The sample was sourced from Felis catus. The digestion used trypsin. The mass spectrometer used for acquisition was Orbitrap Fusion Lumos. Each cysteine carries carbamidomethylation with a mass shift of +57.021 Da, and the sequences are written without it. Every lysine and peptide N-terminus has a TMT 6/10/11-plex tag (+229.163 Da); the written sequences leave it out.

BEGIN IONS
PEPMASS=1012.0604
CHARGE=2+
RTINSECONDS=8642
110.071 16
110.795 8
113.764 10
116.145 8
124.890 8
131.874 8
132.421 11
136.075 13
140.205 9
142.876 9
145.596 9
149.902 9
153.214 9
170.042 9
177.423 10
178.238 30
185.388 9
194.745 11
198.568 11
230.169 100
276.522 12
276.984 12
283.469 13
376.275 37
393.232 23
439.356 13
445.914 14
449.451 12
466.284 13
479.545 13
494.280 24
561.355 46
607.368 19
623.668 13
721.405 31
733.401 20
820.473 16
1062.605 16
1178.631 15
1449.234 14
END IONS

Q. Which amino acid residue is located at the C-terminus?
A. Residue: lysine (K).

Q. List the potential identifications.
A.
  YTLNVLEDLGDGQK, probability 0.99

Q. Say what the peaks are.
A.
imm(Y) 136.075
intact tag 230.169
y1 376.275
b1 393.232
a2 466.284
b2 494.280
y3 561.355
b3 607.368
b4 721.405
y5 733.401
b5 820.473
b7 1062.605

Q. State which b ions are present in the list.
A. b1, b2, b3, b4, b5 and b7.